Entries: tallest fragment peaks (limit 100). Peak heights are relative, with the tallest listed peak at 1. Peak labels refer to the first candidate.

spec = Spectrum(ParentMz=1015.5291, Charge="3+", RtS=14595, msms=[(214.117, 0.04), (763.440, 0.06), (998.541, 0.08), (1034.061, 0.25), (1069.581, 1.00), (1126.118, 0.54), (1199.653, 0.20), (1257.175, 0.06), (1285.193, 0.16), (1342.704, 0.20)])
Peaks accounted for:
763.440  y14(2+)
998.541  y18(2+)
1034.061  y19(2+)
1069.581  y20(2+)
1126.118  y21(2+)
1199.653  y22(2+)
1285.193  y24(2+)
1342.704  y25(2+)
214.117  b3
Top candidate: AAAFDGNFIAANQIDVLATLPTRDEAIAR [good]
PTMs: none
Elemental formula: C134H214N38O43
Calculated mass: 3043.5727 Da
Explained intensity: 98%
Bonds covered: 9 of 28
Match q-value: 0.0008
Protein: Large ribosomal subunit protein uL10 (rplJ, Q88QP3)
Protein's organism: Pseudomonas putida

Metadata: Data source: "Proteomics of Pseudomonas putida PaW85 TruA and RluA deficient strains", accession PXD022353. The sample comes from Pseudomonas putida KT2440. Conditions of this sample: strain: PaW85 (KT2440 isogenic); material: whole cells; genotype: rluA deletion; medium: M9 glucose + casamino acids; time: mid-log phase. Cleaved with trypsin. What were the spectra measured on? LTQ Orbitrap XL.